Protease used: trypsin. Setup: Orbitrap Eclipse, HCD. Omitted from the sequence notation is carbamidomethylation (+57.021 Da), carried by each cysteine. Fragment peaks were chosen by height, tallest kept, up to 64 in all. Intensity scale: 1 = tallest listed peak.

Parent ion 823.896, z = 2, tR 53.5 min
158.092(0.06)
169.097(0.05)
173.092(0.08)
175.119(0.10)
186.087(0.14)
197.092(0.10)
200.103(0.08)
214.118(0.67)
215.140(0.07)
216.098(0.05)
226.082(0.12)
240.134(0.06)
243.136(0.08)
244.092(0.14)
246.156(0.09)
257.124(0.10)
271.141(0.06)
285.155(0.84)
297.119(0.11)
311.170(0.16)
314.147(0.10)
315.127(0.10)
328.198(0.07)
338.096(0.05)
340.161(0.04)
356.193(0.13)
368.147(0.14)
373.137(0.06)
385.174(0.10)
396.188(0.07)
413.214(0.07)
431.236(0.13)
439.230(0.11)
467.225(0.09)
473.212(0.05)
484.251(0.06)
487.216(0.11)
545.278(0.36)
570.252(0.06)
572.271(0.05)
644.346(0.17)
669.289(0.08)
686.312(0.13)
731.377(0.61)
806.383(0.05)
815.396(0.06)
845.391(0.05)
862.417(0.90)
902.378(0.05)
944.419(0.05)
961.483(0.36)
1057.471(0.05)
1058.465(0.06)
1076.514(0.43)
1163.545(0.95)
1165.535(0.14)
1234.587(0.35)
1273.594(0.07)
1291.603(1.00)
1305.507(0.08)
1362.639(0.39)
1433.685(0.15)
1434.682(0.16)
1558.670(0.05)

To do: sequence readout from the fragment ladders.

The precursor m/z of 823.896 at charge 2+ translates to a neutral mass of 1645.777 Da.

Start at 19.018 (water plus a proton) and follow the y series from the C-terminus:
y1 175.119: +156.101 = R
y2 246.156: +71.037 = A
y4 431.236: +185.080 = a gap that could be A + N, or G + Q
y5 545.278: +114.042 = N
y6 644.346: +99.068 = V
y7 731.377: +87.031 = S
y8 862.417: +131.040 = M
y9 961.483: +99.066 = V
y10 1076.514: +115.031 = D
y11 1163.545: +87.031 = S
y12 1234.587: +71.042 = A
y13 1291.603: +57.016 = G
y14 1362.639: +71.036 = A
y15 1433.685: +71.046 = A
Between the last y ion and the whole peptide (MH+): 213.10 = a gap that could be N + V

b ions, from the N-terminus, starting at a proton (1.007):
b2 214.118: +213.111 = a gap that could be G + R, or N + V
b3 285.155: +71.037 = A
b4 356.193: +71.038 = A
b5 413.214: +57.021 = G
b6 484.251: +71.037 = A
b8 686.312: +202.061 = a gap that could be A + M, or D + S

What the steps support is <213.111>AAGASDVMSVN<185.080>AR; they leave the rest open.

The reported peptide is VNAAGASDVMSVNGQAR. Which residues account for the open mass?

213.111 = VN (calculated 213.111)
185.080 = GQ (calculated 185.080)
Peptide mass: 1645.784 Da (calculated).

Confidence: 99%
Interpreted peaks: 158.092 y1-NH3; 175.119 y1; 186.087 int NA; 197.092 b2-NH3; 200.103 int QA; 214.118 b2; 216.098 int GAS; 246.156 y2; 257.124 int NAA; 271.141 int VNG; 285.155 b3; 314.147 int NAAG; 328.198 a4; 356.193 b4; 396.188 b5-NH3; 413.214 b5; 431.236 y4; 467.225 b6-NH3; 484.251 b6; 545.278 y5; 644.346 y6; 669.289 b8-NH3; 686.312 b8; 731.377 y7; 845.391 y8-NH3; 862.417 y8; 961.483 y9; 1076.514 y10; 1163.545 y11; 1234.587 y12; 1291.603 y13; 1362.639 y14; 1433.685 y15; 1434.682 y15 iso1